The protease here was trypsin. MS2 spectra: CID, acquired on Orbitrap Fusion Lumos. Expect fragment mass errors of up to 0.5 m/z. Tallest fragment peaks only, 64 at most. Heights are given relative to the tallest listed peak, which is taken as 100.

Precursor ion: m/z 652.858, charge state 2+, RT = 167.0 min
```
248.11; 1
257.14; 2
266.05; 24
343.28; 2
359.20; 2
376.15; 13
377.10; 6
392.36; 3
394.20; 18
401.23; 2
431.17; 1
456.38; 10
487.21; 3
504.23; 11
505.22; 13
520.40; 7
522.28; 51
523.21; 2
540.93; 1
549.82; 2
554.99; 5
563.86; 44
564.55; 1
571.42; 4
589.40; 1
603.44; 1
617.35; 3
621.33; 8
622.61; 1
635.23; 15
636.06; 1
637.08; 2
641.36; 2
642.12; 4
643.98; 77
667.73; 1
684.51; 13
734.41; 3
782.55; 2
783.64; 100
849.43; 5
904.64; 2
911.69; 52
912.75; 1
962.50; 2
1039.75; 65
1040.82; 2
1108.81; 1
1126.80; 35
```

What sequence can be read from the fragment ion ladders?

The 2+ precursor at m/z 652.858 corresponds to a neutral mass of 1303.701 Da.

The y-ion series, read from the C-terminus, with a start of 19.018 (water plus a proton):
y2 266.05: +247.03 = perhaps C(+57.02) + S (order unknown)
y3 394.20: +128.15 = Q
y4 522.28: +128.08 = Q
y5 621.33: +99.05 = V
y6 734.41: +113.08 = L/I
y7 849.43: +115.02 = D
y8 962.50: +113.07 = L/I
Intact peptide (MH+) less the final y ion: 342.21 = L/I with the terminal +229.16

b ions read from the N-terminal end; the starting point is a proton (1.007):
b1 343.28: +342.27 = L/I with the terminal +229.16
b2 456.38: +113.10 = L/I
b3 571.42: +115.04 = D
b4 684.51: +113.09 = L/I
b5 783.64: +99.13 = V
b6 911.69: +128.05 = Q
b7 1039.75: +128.06 = Q
b8 1126.80: +87.05 = S
Spacing between the final b ion and MH+ minus water: 159.90 = C(+57.02)

[TMT6plex]-LLDLVQQSC[Carbamidomethyl] matches; calculated mass 1303.701 Da. Caveat: nothing in these steps tells L from I.

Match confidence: confident
Assigned peaks: y2 = 266.05, b1 = 343.28, y3-H2O = 376.15, y3 = 394.20, b2 = 456.38, y4-H2O = 504.23, y4-NH3 = 505.22, y4 = 522.28, y4 M+1 = 523.21, b3 = 571.42, y5 = 621.33, precursor-H2O(2+) = 643.98, b4 = 684.51, y6 = 734.41, b5 = 783.64, y7 = 849.43, b6 = 911.69, b6 M+1 = 912.75, y8 = 962.50, b7 = 1039.75, b7 M+1 = 1040.82, b8 = 1126.80